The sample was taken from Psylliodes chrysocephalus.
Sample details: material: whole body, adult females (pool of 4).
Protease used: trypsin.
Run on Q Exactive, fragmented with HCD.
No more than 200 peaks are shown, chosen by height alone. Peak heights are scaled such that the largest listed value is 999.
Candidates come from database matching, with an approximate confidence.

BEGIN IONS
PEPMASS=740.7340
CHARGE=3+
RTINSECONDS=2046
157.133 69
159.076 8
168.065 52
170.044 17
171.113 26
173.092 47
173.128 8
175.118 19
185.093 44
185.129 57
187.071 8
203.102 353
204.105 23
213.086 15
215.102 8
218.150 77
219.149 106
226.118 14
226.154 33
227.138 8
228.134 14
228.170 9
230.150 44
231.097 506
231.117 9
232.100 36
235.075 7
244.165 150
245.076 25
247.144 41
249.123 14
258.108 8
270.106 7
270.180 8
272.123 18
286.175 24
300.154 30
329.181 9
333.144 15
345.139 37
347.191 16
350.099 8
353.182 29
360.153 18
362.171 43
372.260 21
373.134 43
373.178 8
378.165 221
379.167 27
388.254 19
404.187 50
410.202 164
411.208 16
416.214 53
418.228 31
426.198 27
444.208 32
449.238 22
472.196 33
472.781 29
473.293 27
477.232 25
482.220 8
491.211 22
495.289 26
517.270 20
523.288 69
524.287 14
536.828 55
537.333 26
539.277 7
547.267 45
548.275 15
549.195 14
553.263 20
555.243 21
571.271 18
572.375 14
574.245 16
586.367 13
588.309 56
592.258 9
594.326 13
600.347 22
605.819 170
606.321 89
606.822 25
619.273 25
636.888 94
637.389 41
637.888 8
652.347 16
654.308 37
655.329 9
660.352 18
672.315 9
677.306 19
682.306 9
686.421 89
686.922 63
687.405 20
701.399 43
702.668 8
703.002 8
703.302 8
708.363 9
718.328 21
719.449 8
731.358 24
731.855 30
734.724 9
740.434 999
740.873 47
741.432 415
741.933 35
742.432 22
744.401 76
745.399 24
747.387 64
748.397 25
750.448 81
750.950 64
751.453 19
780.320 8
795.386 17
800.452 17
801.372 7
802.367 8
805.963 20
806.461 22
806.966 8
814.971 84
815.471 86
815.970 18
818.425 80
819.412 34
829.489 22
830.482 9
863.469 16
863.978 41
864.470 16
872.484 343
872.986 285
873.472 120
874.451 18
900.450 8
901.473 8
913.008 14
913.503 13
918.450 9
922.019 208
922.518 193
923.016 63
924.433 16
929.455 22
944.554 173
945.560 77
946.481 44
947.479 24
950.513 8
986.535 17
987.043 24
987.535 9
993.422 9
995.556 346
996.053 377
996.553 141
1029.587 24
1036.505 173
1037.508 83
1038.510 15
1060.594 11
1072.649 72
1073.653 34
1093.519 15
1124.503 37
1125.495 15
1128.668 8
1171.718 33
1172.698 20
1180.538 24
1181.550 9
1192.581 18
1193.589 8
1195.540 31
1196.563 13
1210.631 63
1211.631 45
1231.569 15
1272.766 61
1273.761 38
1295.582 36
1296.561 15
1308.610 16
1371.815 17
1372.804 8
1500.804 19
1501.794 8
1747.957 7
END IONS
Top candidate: TEFVDEQVTVKPQFVTKPK (confidence 99%)
Precursor mass error: -1.6 ppm | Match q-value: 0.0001 | Taxon: Psylliodes chrysocephalus
Peak assignments:
203.10 a2
204.11 a2 isotope
213.09 b2-H2O
215.10 int. VD
219.15 int. FV-CO
226.12 int. PQ
226.15 y2-H2O
227.14 y2-NH3
228.13 int. QV
228.17 int. VK
230.15 int. TK
231.10 b2
232.10 b2 isotope
244.17 y2
245.08 int. DE
247.14 int. FV
258.11 int. EQ
329.18 int. QVT
360.15 b3-H2O
362.17 int. FVD
372.26 y3
373.13 int. DEQ
378.17 b3
379.17 b3 isotope
449.24 a4
472.78 y8^2
477.23 b4
491.21 int. EFVD
536.83 y9^2
537.33 y9^2 isotope
572.38 y5
574.25 b5-H2O
586.37 y10^2
592.26 b5
636.89 y11^2
637.39 y11^2 isotope
637.89 y11^2 2nd isotope
686.42 y12^2
686.92 y12^2 isotope
701.40 int. PQFVTK
719.45 y6
734.72 parent-H2O^3
750.45 y13^2
750.95 y13^2 isotope
751.45 y13^2 2nd isotope
805.96 y14-H2O^2
806.46 y14-H2O^2 isotope
806.97 y14-H2O^2 2nd isotope
814.97 y14^2
815.47 y14^2 isotope
815.97 y14^2 2nd isotope
829.49 y7-H2O
830.48 y7-NH3
863.98 y15-NH3^2
872.48 y15^2
872.99 y15^2 isotope
874.45 b15^2
913.01 y16-H2O^2
913.50 y16-H2O^2 isotope
922.02 y16^2
922.52 y16^2 isotope
923.02 y16^2 2nd isotope
944.55 y8
945.56 y8 isotope
987.04 y17-NH3^2
995.56 y17^2
996.05 y17^2 isotope
996.55 y17^2 2nd isotope
1072.65 y9
1073.65 y9 isotope
1171.72 y10
1272.77 y11
1273.76 y11 isotope
Probably mixed in: ATDGVYEGVAIGGDR (2+), giving b2 173.09, y1 175.12, b4 345.14, y4 404.19, b5 444.21, y5 517.27, y6 588.31, y8 744.40, y10 1036.51